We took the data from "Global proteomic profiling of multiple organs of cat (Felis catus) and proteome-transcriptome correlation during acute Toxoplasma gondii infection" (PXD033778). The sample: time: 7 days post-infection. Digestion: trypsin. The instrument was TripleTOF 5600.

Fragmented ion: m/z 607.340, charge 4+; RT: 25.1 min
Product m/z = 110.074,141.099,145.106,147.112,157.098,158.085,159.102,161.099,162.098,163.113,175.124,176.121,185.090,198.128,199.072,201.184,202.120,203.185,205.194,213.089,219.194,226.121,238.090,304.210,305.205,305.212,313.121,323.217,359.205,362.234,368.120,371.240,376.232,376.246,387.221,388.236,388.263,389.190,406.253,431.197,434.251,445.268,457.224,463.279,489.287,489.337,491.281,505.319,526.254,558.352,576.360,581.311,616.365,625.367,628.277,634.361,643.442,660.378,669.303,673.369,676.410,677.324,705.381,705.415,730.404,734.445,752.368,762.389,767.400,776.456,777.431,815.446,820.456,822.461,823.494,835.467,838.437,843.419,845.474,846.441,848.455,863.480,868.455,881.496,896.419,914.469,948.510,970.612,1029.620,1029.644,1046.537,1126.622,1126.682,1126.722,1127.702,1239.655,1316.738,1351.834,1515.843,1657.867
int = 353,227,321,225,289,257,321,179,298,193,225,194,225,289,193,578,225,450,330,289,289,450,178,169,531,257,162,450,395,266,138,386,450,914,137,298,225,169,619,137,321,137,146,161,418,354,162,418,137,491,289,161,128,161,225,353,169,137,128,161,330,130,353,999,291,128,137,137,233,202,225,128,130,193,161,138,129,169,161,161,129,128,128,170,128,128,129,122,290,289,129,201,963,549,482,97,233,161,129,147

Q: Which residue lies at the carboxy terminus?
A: It is arginine (R).

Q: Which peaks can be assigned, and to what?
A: 371.24 -> y3+ +PVR, 1029.64 -> y6+ +PEK[iTRAQ8plex], 1126.68 -> y7+ +P, 376.23 -> y7+++, 676.41 -> y9++ +PQ, 376.25 -> b1+ +[iTRAQ8plex]-A, 489.34 -> b2+ +L, 576.36 -> b3+ +S, 705.42 -> b4+ +E, 776.46 -> b5+ +A, 863.48 -> b6+ +S, 1126.62 -> b16++, 558.35 -> b3-H2O+, 845.47 -> b6-H2O+, 305.21 -> intact tag

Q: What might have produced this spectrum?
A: [iTRAQ8plex]-ALSEASPDPQPPEK[iTRAQ8plex]PVR
Confidence: very high
Other possibilities: none

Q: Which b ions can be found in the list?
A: b1, b2, b3, b4, b5, b6 and b16.

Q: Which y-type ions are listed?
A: y3, y6, y7 and y9.

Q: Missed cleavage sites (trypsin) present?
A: None.